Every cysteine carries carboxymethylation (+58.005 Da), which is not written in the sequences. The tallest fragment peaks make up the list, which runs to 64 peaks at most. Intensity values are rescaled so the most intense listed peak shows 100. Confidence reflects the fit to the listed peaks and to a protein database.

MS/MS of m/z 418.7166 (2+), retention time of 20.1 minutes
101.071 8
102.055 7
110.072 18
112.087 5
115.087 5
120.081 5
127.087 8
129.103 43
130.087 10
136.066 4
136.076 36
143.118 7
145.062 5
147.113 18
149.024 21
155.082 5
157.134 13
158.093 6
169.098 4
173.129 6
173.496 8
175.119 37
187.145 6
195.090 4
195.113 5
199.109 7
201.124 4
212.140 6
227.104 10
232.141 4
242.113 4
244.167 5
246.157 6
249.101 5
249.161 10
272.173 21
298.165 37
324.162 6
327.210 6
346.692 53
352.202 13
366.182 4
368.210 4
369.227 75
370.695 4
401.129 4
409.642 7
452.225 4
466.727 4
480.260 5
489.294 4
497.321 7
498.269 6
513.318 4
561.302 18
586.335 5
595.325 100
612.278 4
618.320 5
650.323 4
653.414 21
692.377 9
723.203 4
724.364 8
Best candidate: SGPPEPPR
Estimated confidence: firm
Formula: C36H57N11O12
Calculated monoisotopic mass: 835.4188 Da
Share of listed intensity explained: 52%
Backbone bonds with an ion: 6 of 7
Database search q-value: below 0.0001
Protein: WAS/WASL-interacting protein family member 1 (Wipf1, Q8K1I7)
Protein positions: 160-167
Residues the ladder does not order: S1-G2
Peak annotations:
102.055,imm(E)
112.087,imm(R-NH3)
127.087,GP-CO internal
145.062,b2
155.082,GP internal
158.093,y1-NH3
175.119,y1
195.113,PP internal
199.109,PE-CO internal
227.104,PE internal
242.113,b3
272.173,y2
298.165,y5²⁺
346.692,y6²⁺
352.202,y3-NH3
369.227,y3
480.260,y4-H2O
498.269,y4
595.325,y5
692.377,y6

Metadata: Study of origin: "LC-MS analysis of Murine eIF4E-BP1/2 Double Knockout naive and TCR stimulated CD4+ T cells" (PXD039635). The sample material stems from Mus musculus. Sorted naive CD4+ T cells lysed in RIPA, run into a stacking gel band, reduced, alkylated, trypsin digested; nanoLC (C18, 3 h gradient) on Orbitrap Fusion, HCD. Sample conditions: material: CD4+ T cells. Digestion enzyme: trypsin. Tandem mass spectra were obtained on Orbitrap Fusion.